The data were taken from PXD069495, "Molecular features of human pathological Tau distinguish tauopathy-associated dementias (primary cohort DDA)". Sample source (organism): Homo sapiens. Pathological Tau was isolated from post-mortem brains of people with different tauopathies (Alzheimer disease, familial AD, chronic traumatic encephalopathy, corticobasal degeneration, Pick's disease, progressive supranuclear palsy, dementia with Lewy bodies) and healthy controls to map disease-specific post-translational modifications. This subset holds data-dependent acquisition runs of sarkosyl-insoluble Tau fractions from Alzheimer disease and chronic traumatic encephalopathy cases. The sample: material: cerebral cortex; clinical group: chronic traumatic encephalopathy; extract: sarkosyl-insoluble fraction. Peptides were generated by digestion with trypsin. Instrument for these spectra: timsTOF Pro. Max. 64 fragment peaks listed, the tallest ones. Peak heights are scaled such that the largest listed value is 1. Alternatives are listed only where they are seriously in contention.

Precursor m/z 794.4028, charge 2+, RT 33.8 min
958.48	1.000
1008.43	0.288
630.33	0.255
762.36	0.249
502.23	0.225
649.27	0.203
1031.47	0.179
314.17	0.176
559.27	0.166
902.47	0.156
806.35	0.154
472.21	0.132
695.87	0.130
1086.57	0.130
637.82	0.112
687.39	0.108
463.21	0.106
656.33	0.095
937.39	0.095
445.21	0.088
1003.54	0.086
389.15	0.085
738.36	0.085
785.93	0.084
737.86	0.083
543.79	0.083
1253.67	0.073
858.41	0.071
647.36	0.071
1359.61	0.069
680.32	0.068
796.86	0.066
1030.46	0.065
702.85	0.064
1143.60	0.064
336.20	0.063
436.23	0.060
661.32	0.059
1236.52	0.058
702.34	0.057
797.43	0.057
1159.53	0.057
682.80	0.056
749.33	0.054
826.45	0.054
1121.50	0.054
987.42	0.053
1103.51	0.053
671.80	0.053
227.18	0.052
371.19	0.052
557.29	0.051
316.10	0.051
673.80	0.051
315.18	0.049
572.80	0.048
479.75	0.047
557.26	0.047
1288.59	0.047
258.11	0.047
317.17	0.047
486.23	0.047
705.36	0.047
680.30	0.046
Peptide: IAEMGKPVLGENC(+71.04)R
Match confidence: 99%
Modifications: propionamide on C13 | Chemical formula: C66H114N20O21S2 | Calculated mass: 1586.7909 Da | Share of listed intensity explained: 47% | Bonds covered: 9 of 13 | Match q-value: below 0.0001 | Protein's organism: Homo sapiens | Precursor neutral mass: 1586.791 Da
Labelled peaks: 314.17 is b3, 389.15 is internal AEMG, 445.21 is b4, 463.21 is y3, 479.75 is y8++, 502.23 is b5, 543.79 is y9++, 630.33 is b6, 637.82 is y11++, 649.27 is y5, 702.34 is y12++, 702.85 is y12++ isotope, 737.86 is y13++, 738.36 is y13++ isotope, 762.36 is y6, 826.45 is b8, 958.48 is y8, 1086.57 is y9, 1143.60 is y10